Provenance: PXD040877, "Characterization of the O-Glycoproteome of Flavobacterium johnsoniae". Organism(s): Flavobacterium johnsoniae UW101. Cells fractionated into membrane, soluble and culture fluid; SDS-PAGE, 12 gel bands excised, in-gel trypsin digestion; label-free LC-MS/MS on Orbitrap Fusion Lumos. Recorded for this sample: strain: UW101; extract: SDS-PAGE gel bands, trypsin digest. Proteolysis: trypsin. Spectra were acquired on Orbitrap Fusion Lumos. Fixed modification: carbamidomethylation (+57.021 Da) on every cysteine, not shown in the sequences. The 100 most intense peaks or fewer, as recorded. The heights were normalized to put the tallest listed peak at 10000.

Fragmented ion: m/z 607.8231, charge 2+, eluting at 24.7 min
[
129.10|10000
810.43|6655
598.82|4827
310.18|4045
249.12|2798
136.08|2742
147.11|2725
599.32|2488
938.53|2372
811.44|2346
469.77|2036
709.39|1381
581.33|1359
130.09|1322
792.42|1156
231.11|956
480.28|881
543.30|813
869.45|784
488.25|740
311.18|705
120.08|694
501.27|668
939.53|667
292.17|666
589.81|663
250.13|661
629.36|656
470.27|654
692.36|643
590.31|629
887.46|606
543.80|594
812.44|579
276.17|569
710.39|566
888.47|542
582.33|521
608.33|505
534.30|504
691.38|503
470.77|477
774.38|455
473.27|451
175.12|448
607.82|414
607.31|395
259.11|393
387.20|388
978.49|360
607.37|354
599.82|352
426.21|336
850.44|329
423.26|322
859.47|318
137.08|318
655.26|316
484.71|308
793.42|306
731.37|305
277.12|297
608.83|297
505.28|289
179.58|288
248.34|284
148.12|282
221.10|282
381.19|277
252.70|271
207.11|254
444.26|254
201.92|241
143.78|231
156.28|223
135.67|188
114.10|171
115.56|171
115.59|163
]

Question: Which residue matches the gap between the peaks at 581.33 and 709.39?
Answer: The two peaks differ by 128.06; this matches glutamine (Q), residue mass 128.06.

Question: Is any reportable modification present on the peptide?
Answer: No, none to report.

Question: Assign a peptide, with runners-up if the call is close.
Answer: EFKTQTGIYK (confidence 0.99)

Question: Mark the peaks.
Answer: 120.08 = immonium F, 129.10 = y1-H2O, 130.09 = y1-NH3, 136.08 = immonium Y, 137.08 = immonium Y isotope, 147.11 = y1, 148.12 = y1 isotope, 249.12 = a2, 250.13 = a2 isotope, 259.11 = b2-H2O, 276.17 = internal-FK, 277.12 = b2, 292.17 = y2-H2O, 310.18 = y2, 311.18 = y2 isotope, 387.20 = b3-H2O, 423.26 = y3, 469.77 = y8^2+, 470.27 = y8^2+ isotope, 470.77 = y8^2+ 2nd isotope, 480.28 = y4, 488.25 = b4-H2O, 505.28 = internal-FKTQ, 534.30 = y9-H2O^2+, 543.30 = y9^2+, 543.80 = y9^2+ isotope, 581.33 = y5, 582.33 = y5 isotope, 598.82 = p-H2O^2+, 599.32 = p-H2O^2+ isotope, 599.82 = p-H2O^2+ 2nd isotope, 607.82 = p^2+, 608.33 = p^2+ isotope, 608.83 = p^2+ 2nd isotope, 691.38 = y6-H2O, 692.36 = y6-NH3, 709.39 = y6, 710.39 = y6 isotope, 774.38 = b7-H2O, 792.42 = y7-H2O, 793.42 = y7-H2O isotope, 810.43 = y7, 811.44 = y7 isotope, 812.44 = y7 2nd isotope, 887.46 = b8-H2O, 888.47 = b8-H2O isotope, 938.53 = y8, 939.53 = y8 isotope

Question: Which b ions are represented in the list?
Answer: b2.